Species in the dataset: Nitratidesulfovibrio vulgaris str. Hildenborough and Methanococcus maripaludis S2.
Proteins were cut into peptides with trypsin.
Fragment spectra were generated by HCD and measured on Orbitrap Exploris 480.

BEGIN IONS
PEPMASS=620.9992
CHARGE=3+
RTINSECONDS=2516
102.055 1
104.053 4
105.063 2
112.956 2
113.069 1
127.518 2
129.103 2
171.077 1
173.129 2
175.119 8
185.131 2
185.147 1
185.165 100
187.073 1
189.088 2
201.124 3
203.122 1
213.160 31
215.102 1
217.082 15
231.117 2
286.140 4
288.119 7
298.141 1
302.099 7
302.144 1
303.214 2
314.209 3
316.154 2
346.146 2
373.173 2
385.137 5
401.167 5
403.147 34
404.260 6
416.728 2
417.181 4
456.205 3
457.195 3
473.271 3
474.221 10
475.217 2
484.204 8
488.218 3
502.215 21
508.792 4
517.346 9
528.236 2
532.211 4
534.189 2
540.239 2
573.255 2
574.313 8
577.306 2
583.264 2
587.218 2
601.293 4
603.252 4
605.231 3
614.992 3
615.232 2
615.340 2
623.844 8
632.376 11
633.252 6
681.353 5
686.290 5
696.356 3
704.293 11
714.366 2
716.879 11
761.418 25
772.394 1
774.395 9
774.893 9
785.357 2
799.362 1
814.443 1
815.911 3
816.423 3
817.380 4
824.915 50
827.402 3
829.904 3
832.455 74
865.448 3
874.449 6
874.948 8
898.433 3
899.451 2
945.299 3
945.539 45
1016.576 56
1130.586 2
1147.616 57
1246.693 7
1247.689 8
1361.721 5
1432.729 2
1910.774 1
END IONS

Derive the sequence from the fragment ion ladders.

With a charge of 3+, the precursor at m/z 620.9992 amounts to 1859.976 Da as a neutral molecule.

y series, read from the C-terminus, starting from water plus a proton (19.018):
y1 175.119: +156.101 = R
y2 303.214: +128.095 = K
y3 404.260: +101.046 = T
y4 517.346: +113.086 = L/I
y5 632.376: +115.030 = D
y6 761.418: +129.042 = E
y7 832.455: +71.037 = A
y8 945.539: +113.084 = L/I
y9 1016.576: +71.037 = A
y10 1147.616: +131.040 = M
y11 1246.693: +99.077 = V
y12 1361.721: +115.028 = D
Last y ion to MH+: 499.26 = a gap (residues unknown)

b fragments, read from the N-terminus, starting with one proton (1.007):
b2 213.160: +212.153 = tentatively L/I + V, order unknown
b3 314.209: +101.049 = T
b? 714.366: +400.157 = a gap (residues unknown)

b 314.209 plus y 1361.721 differs from the neutral mass plus two protons by 186.06 = tentatively W, or A + D, or E + G, order unknown

Sequence with mass gaps: {212.153}T{186.06}DVMALAEDLTKR. I and L are not distinguished.

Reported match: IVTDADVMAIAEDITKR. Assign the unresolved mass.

- IV: calculated 212.152, observed 212.153
- DA: calculated 186.064, observed 186.06
Whole peptide: calculated 1859.966 Da, measured 1859.976.

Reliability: 99%
Peak annotations: 102.06 = Imm-E; 104.05 = Imm-M; 173.13 = internal VT-CO; 175.12 = y1; 185.17 = a2; 187.07 = internal DA; 189.09 = internal TD-CO; 201.12 = internal VT; 203.12 = internal VM-CO; 213.16 = b2; 215.10 = internal DV; 217.08 = internal TD; 231.12 = internal VM; 286.14 = internal ADV; 288.12 = internal TDA; 298.14 = internal VTD-H2O; 302.10 = internal DAD; 303.21 = y2; 314.21 = b3; 316.15 = internal VTD; 346.15 = internal DVM; 401.17 = internal DADV; 403.15 = internal TDAD; 404.26 = y3; 416.73 = y7 2+; 417.18 = internal ADVM; 473.27 = y8 2+; 508.79 = y9 2+; 517.35 = y4; 574.31 = y10 2+; 614.99 = precursor-H2O 3+; 615.34 = y5-NH3; 623.84 = y11 2+; 632.38 = y5; 681.35 = y12 2+; 696.36 = b7-H2O; 714.37 = b7; 716.88 = y13 2+; 761.42 = y6; 774.40 = y14 2+; 774.89 = y14 2+ 13C; 814.44 = y7-H2O; 815.91 = y15-H2O 2+; 824.92 = y15 2+; 827.40 = b8-H2O; 832.46 = y7; 865.45 = y16-H2O 2+; 874.45 = y16 2+; 874.95 = y16 2+ 13C; 898.43 = b9-H2O; 945.54 = y8; 1016.58 = y9; 1130.59 = y10-NH3; 1147.62 = y10; 1246.69 = y11; 1247.69 = y11 13C; 1361.72 = y12